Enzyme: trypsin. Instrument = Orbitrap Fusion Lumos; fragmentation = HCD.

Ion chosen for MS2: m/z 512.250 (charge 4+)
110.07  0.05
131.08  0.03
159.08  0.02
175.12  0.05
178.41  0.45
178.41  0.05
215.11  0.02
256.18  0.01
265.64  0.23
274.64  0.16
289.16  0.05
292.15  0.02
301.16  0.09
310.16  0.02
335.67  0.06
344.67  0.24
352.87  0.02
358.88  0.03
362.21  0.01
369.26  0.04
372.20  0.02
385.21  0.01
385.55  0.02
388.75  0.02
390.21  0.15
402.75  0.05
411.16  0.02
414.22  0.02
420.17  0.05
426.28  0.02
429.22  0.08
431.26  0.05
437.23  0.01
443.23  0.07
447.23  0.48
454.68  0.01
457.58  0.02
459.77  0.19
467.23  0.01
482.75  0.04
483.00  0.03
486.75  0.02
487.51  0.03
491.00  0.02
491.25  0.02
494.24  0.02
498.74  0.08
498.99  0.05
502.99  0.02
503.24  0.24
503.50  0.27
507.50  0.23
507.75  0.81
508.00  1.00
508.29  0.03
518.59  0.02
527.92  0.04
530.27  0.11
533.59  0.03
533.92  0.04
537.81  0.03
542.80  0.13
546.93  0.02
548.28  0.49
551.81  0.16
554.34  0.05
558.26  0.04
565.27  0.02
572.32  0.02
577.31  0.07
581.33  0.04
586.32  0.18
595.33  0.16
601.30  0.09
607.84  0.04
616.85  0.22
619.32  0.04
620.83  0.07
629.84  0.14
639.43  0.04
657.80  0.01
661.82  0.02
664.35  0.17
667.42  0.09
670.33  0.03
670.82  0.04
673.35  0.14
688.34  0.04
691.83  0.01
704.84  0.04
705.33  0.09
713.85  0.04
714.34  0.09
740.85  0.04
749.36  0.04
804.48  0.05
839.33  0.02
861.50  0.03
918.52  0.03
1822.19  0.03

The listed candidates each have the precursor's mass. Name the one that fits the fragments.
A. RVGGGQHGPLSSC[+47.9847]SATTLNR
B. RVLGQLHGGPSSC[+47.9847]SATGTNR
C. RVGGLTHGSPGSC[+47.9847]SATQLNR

RVLGQLHGGPSSC[+47.9847]SATGTNR, listed as B.

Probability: 0.90
Peak identities:
110.07 → immonium H
131.08 → SA-CO internal
159.08 → SA internal
175.12 → y1
215.11 → y4-H2O++
256.18 → b2
265.64 → y5-H2O++
274.64 → y5++
289.16 → y2
301.16 → y6-H2O++
310.16 → y6++
344.67 → y7-H2O++
369.26 → b3
372.20 → y3-H2O
390.21 → y3
402.75 → b7++
420.17 → y8-H2O++
426.28 → b4
429.22 → y4-H2O
431.26 → b8++
447.23 → y4
459.77 → b9++
507.75 → p-H2O++++
508.00 → p-NH3++++
508.29 → b10++
530.27 → y5-H2O
533.92 → b16+++
542.80 → b11-H2O++
548.28 → y5
551.81 → b11++
554.34 → b5
586.32 → b12-H2O++
595.33 → b12++
601.30 → y6-H2O
619.32 → y6
639.43 → a6
661.82 → b13-H2O++
667.42 → b6
670.82 → b13++
688.34 → y7-H2O
705.33 → b14-H2O++
714.34 → b14++
740.85 → b15-H2O++
804.48 → b7
839.33 → y8-H2O
861.50 → b8
918.52 → b9